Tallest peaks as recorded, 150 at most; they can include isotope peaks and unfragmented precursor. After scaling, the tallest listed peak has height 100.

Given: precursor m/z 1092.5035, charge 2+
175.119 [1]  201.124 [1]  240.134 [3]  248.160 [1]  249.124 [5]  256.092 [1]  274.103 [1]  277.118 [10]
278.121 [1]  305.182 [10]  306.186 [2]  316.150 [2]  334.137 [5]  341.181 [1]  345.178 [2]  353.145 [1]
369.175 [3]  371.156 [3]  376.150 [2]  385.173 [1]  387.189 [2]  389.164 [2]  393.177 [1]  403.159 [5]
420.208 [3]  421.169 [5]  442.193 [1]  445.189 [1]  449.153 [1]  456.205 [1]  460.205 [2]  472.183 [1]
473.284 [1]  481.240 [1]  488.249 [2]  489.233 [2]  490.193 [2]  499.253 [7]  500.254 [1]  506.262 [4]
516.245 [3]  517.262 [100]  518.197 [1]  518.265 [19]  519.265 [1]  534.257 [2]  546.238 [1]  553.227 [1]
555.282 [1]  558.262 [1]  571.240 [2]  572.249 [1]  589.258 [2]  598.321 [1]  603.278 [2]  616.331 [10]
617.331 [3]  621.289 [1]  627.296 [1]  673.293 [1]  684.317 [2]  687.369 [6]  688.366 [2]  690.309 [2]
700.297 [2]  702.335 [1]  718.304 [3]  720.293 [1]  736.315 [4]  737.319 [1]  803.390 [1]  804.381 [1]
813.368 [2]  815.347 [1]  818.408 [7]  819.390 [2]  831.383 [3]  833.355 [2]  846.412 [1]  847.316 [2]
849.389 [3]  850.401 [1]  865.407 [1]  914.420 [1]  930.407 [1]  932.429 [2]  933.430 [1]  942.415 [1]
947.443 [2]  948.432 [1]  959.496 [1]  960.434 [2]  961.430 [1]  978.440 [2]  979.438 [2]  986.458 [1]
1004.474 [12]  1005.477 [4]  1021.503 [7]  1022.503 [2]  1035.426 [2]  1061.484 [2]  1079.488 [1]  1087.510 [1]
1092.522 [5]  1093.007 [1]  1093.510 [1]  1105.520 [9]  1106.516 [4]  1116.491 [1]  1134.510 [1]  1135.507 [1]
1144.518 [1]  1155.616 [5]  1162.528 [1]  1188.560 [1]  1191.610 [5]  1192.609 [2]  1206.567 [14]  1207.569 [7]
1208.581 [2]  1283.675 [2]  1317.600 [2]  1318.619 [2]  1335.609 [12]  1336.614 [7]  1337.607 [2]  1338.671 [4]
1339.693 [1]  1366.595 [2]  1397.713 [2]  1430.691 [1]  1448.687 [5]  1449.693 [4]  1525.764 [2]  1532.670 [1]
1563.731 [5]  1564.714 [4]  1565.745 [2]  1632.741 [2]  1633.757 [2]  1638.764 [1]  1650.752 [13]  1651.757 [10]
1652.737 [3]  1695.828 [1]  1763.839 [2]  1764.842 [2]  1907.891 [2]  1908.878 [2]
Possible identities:
1) FEGSLSDLETTGEMAVPDGTK, almost certain, 99%
Mods: none; Molecular formula: C92H146N22O37S; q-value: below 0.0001; Observed mass: 2182.992 Da
Ion assignments:
| m/z | ion |
|---|---|
| 248.160 | y2 |
| 305.182 | y3 |
| 420.208 | y4 |
| 517.262 | y5 |
| 616.331 | y6 |
| 687.369 | y7 |
| 818.408 | y8 |
| 947.443 | y9 |
| 1004.474 | y10 |
| 1105.520 | y11 |
| 1206.567 | y12 |
| 1335.609 | y13 |
| 1448.687 | y14 |
| 1563.731 | y15 |
| 1650.752 | y16 |
| 1763.839 | y17 |
| 1907.891 | y19 |
| 277.118 | b2 |
| 334.137 | b3 |
| 421.169 | b4 |
| 534.257 | b5 |
| 621.289 | b6 |
| 736.315 | b7 |
| 978.440 | b9 |
| 1079.488 | b10 |
| 1366.595 | b13 |
| 499.253 | y5-H2O |
| 598.321 | y6-H2O |
| 986.458 | y10-H2O |
| 1087.510 | y11-H2O |
| 1188.560 | y12-H2O |
| 1317.600 | y13-H2O |
| 1430.691 | y14-H2O |
| 1632.741 | y16-H2O |
| 403.159 | b4-H2O |
| 516.245 | b5-H2O |
| 603.278 | b6-H2O |
| 718.304 | b7-H2O |
| 831.383 | b8-H2O |
| 960.434 | b9-H2O |
| 1061.484 | b10-H2O |
| 1162.528 | b11-H2O |
| 249.124 | a2 |
| 393.177 | a4 |
| 506.262 | a5 |
| 201.124 | int(SL) |
| 256.092 | int(EGS-H2O) |
| 274.103 | int(EGS) |
| 316.150 | int(LSD) |
| 345.178 | int(GSLS) |
| 369.175 | int(VPDG) |
| 371.156 | int(PDGT) |
| 387.189 | int(EGSL) |
| 389.164 | int(ETTG) |
| 278.121 | b2 13C |
| 306.186 | y3 13C |
| 500.254 | y5-H2O 13C |
| 518.265 | y5 13C |
| 519.265 | y5 13C2 |
| 617.331 | y6 13C |
| 688.366 | y7 13C |
| 737.319 | b7 13C |
| 961.430 | b9-H2O 13C |
| 979.438 | b9 13C |
| 1005.477 | y10 13C |
| 1106.516 | y11 13C |
| 1207.569 | y12 13C |
| 1208.581 | y12 13C2 |
| 1336.614 | y13 13C |
| 1337.607 | y13 13C2 |
| 1449.693 | y14 13C |
| 1633.757 | y16-H2O 13C |
| 1651.757 | y16 13C |
| 1764.842 | y17 13C |
Probable co-eluting peptide: DSNETDNAFGIGVNYDLGGAR/2 at m/z 1092.99, with y1 175.119, y5 473.284, y10 1021.503, y12 1191.610, y13 1338.671

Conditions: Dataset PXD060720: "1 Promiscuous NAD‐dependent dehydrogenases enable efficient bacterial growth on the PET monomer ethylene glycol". In terms of species, the sample is from Paracoccus denitrificans SD1. The study asks which enzymes let Paracoccus denitrificans grow on the PET monomer ethylene glycol. Label-free whole-cell proteomics compared cells grown on ethylene glycol with cells grown on glyoxylate, and also profiled laboratory-evolved strains grown on ethylene glycol. Sample details: material: cells. Protease used: trypsin. Instrument: Orbitrap Exploris 480; fragmentation: HCD.